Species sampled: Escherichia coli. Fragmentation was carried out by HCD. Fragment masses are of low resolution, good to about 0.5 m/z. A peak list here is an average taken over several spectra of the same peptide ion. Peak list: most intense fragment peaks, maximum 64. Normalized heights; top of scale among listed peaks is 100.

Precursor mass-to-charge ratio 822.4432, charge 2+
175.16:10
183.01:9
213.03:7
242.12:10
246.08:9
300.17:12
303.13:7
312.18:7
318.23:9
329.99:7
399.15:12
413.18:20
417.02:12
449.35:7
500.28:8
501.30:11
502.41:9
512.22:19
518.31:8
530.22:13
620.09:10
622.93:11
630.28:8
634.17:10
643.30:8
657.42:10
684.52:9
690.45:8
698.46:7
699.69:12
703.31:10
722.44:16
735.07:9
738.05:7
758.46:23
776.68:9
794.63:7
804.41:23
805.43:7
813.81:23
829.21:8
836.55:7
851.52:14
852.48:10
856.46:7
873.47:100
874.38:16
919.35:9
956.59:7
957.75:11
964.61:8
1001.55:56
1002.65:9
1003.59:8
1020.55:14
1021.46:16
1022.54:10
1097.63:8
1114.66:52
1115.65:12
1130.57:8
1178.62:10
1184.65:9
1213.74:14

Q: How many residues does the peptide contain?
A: 13 residues in total.

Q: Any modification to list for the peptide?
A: None to report.

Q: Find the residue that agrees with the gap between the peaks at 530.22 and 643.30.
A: Observed 113.08, residue mass 113.08, matched to leucine or isoleucine (L/I).

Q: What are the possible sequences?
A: LSETVIKPFYYQR [99%]

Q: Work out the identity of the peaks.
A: 175.16 -> y1 | 303.13 -> y2 | 312.18 -> b3-18 | 413.18 -> b4-18 | 449.35 -> y3-17 | 501.30 -> y7^2 | 512.22 -> b5-18 | 530.22 -> b5 | 643.30 -> b6 | 722.44 -> y11^2 | 758.46 -> y5-18 | 851.52 -> b8-17 | 856.46 -> y6-17 | 873.47 -> y6 | 874.38 -> y6 iso1 | 1001.55 -> y7 | 1002.65 -> y7 iso1 | 1097.63 -> y8-17 | 1114.66 -> y8 | 1115.65 -> y8 iso1 | 1178.62 -> b10 | 1213.74 -> y9

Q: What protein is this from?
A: Valine--pyruvate aminotransferase (avtA, P09053), residues 301 to 313.

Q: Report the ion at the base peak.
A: You are looking at y6 at m/z 873.47, which corresponds to the last 6 residues (PFYYQR), charge 1+.

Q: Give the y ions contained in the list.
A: y1, y2, y6, y7, y8, y9 and y11.